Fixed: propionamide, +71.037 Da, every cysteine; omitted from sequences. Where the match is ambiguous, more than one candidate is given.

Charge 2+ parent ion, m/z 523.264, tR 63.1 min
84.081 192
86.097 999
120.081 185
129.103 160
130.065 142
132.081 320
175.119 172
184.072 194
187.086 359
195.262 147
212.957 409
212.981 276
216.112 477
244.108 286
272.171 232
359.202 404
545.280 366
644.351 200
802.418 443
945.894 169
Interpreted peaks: y1+ +R (175.12) | y3+ +PS (359.20) | y4+ +W (545.28) | y5+ +V (644.35) | y7+ +GT (802.42) | b2+ +GW (244.11) | a2+ (216.11)
Best candidate: GWGTVWPSR
Certainty: 99%
Calculated mass: 1044.5141 Da; Bond coverage: 5 of 8; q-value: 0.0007; Order not fixed by the main ion series: G1-W2, G3-T4, P7-S8

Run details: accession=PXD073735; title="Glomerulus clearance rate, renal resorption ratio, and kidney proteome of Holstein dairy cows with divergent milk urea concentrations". Biological source: Bos taurus. Recorded for this sample: strain: German Holstein; material: kidney cortex and medulla; medium: total mixed ration, 15% crude protein. The proteins were cleaved with trypsin. Acquisition instrument: Q Exactive HF.